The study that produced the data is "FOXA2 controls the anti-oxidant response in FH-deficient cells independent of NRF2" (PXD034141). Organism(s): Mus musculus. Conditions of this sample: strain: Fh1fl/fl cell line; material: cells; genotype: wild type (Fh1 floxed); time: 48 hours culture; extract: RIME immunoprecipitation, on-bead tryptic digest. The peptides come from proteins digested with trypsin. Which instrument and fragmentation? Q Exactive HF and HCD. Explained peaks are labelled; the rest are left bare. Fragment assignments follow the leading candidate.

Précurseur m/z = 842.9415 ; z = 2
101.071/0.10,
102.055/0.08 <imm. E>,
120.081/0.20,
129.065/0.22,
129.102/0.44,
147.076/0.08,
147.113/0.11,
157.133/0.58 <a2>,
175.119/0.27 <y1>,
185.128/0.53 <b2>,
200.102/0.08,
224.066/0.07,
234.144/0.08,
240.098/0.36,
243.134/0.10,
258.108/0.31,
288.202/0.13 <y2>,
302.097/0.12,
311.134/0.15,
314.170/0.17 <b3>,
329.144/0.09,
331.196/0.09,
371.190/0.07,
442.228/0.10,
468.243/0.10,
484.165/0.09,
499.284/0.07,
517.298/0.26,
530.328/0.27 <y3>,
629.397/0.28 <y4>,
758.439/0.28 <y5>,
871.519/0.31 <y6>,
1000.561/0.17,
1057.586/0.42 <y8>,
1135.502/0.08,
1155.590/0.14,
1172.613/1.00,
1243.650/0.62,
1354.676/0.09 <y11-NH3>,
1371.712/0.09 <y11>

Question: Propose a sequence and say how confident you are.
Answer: ALEEANADLEVK[+114.0317]IR (prob. 0.90)